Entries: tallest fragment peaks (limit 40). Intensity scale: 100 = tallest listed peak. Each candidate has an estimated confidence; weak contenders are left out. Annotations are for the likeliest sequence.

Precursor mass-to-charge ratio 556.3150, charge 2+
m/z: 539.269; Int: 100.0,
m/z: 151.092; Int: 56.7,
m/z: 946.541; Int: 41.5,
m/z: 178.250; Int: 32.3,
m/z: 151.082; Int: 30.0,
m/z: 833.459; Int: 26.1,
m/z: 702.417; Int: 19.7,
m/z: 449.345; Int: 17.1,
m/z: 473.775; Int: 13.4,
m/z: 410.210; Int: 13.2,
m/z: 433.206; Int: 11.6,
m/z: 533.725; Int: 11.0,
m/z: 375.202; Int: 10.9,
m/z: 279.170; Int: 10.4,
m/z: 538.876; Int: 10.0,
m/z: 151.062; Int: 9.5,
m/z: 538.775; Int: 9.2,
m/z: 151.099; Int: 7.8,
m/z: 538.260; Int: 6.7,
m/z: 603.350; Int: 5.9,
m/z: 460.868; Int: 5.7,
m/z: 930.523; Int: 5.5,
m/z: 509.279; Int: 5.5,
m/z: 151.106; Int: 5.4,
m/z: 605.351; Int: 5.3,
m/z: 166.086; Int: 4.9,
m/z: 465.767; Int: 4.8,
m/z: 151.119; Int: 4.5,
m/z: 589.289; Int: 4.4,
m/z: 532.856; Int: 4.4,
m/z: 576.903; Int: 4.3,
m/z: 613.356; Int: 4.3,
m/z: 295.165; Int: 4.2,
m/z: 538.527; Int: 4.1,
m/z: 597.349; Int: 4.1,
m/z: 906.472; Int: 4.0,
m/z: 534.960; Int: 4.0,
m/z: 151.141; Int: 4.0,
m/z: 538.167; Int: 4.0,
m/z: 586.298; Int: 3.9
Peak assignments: b8 = 946.541; b7 = 833.459; b6 = 702.417; b8++ = 473.775; y3 = 410.210; y2 = 279.170; b5 = 603.350; y4 = 509.279; y1 = 166.086
Best candidate: KVFDLVMLF 0.99
Mods: none; Elemental formula: C55H86N10O12S; Monoisotopic mass: 1110.6147 Da; Error: +0.6 ppm; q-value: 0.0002; Organism: Homo sapiens; Measured neutral mass: 1110.615 Da

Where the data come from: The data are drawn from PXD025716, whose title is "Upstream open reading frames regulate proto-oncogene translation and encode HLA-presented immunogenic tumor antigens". In terms of species, the sample is from Homo sapiens. These peptides were analyzed without prior protease digestion. Fragmentation mode: CID.